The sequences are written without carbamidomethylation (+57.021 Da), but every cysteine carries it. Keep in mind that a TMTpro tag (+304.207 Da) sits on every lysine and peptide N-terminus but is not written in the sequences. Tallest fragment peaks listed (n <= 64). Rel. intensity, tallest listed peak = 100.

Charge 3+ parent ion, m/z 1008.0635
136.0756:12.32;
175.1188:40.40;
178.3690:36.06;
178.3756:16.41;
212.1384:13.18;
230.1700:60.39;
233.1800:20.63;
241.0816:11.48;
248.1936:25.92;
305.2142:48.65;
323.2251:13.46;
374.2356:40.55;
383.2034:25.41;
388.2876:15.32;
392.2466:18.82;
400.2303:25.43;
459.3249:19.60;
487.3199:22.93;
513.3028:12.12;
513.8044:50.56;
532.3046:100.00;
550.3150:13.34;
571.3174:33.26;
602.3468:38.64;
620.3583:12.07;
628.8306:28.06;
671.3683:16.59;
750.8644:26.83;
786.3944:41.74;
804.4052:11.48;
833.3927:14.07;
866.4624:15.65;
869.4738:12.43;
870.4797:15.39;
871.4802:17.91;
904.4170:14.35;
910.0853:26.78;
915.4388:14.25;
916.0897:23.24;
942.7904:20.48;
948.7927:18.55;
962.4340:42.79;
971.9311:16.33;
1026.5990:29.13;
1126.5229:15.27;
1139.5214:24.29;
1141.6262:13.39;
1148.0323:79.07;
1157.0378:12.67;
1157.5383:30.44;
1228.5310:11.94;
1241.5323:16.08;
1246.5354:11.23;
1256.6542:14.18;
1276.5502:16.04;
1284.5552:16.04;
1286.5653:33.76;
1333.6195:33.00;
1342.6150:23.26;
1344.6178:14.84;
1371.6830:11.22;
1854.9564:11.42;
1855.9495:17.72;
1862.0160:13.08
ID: S(+79.97)LDS(+79.97)DES(+79.97)EDEDDDYQQKR, probability 0.35
Precursor neutral mass: 3021.169 Da
Fragment assignments: y1 at 175.12, y5 at 1026.60, y5++ at 513.80, y6 at 1141.63, y6++ at 571.32, y7 at 1256.65, y7++ at 628.83, y8 at 1371.68, y9++ at 750.86, y13-H3PO4++ at 971.93, b2-H3PO4 at 487.32, b3-H3PO4 at 602.35, imm. Y at 136.08, tag ion at 305.21

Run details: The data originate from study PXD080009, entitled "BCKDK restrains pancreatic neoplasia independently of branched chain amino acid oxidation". Derived from Mus musculus. The digesting enzyme was trypsin. Setup: Orbitrap Fusion Lumos, HCD.